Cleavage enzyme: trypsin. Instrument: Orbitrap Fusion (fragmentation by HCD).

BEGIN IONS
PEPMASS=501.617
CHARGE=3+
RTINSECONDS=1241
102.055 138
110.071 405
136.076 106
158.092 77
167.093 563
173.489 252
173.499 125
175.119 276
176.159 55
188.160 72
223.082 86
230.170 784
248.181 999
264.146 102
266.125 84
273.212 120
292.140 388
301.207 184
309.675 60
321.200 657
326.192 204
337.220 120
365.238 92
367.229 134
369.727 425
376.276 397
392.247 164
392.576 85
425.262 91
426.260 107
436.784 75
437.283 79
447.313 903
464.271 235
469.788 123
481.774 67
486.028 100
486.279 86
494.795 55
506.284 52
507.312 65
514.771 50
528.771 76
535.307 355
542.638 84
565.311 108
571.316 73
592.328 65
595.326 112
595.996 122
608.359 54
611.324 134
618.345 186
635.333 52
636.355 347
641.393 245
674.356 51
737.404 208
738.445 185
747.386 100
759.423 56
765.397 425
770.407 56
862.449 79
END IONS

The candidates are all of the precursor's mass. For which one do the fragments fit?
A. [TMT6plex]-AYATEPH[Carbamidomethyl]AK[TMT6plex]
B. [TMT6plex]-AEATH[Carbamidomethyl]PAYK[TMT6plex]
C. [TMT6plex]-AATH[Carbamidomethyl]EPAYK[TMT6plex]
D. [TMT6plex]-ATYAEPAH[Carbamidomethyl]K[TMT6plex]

[TMT6plex]-AYATEPH[Carbamidomethyl]AK[TMT6plex], labeled A. Tally of matched b and y ions: 13 for A, 2 for B, 2 for C and 10 for D.

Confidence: fairly confident, 90%
Explained peaks:
mz,ion
102.055,imm E
110.071,imm H
136.076,imm Y
230.170,whole tag
264.146,internal-PH[Carbamidomethyl]-CO
266.125,internal-H[Carbamidomethyl]A
273.212,a_1
292.140,internal-PH[Carbamidomethyl]
301.207,b_1
321.200,y_3++
369.727,y_4++
376.276,y_1
447.313,y_2
464.271,b_2
507.312,a_3
528.771,b_7++
535.307,b_3
608.359,a_4
618.345,b_4-H2O
636.355,b_4
641.393,y_3
737.404,a_5
738.445,y_4
747.386,b_5-H2O
765.397,b_5
862.449,b_6